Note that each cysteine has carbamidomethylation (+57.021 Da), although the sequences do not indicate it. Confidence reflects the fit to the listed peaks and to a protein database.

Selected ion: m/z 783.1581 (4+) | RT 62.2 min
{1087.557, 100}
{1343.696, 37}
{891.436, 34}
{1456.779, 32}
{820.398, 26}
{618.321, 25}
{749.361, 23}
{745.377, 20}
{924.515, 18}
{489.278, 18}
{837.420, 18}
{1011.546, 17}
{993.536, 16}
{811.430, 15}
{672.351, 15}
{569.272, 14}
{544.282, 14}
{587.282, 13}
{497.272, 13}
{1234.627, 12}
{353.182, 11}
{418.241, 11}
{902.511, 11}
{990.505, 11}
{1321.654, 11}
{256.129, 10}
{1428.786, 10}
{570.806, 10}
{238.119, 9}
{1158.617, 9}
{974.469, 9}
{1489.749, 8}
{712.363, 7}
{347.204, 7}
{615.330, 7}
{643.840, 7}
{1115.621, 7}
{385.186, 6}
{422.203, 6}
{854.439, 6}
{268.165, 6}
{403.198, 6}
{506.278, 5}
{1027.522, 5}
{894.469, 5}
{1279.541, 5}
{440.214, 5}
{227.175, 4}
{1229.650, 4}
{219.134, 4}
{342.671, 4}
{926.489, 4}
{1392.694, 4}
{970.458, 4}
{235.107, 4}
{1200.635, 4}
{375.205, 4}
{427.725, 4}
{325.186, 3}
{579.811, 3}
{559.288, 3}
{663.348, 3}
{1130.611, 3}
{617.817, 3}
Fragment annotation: 235.107 [int SF]; 238.119 [int SPA-H2O]; 256.129 [int SPA]; 268.165 [int GLP]; 325.186 [int GGLP]; 347.204 [y3]; 353.182 [int PSPA]; 403.198 [int PASF]; 418.241 [y4]; 440.214 [int PSPAS]; 489.278 [y5]; 497.272 [b9-H2O^2]; 506.278 [b9^2]; 544.282 [y11^2]; 570.806 [b10-H2O^2]; 579.811 [b10^2]; 587.282 [int PSPASF]; 615.330 [b11^2]; 617.817 [y12^2]; 618.321 [y6]; 643.840 [b12^2]; 663.348 [b13-H2O^2]; 672.351 [b13^2]; 712.363 [b6]; 745.377 [y15^2]; 749.361 [y7]; 811.430 [b7]; 820.398 [y8]; 837.420 [y17^2]; 891.436 [y9]; 924.515 [b8]; 990.505 [y10]; 993.536 [b9-H2O]; 1011.546 [b9]; 1087.557 [y11]; 1158.617 [b10]; 1229.650 [b11]; 1234.627 [y12]; 1321.654 [y13]; 1343.696 [b13]; 1392.694 [y14]; 1428.786 [a14]; 1456.779 [b14]; 1489.749 [y15]
Peptide candidates: {"VTERPEVISFAGGLPSPASFPVAAMEAATAR": "99%"}
Elemental formula: C139H221N37O43S | Matched intensity: 85% | Bonds covered: 22 of 30 | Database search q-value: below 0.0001 | From protein: PLP-dependent aminotransferase family protein (H16_A2662, Q0K8C9) | Protein's organism: Cupriavidus necator | Observed mass: 3128.603 Da

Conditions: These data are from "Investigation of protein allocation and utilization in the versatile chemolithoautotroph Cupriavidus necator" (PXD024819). Species sampled: Cupriavidus necator H16. Sample conditions: strain: H16 (DSM 428); genome: GCA_000009285.2; material: whole cells; setting: chemostat steady state; medium: minimal medium, ammonium limitation (fructose carbon source); dilution rate: 0.20 per hour. The protease here was trypsin. Instrument used: Q Exactive HF. Fragmentation used: HCD.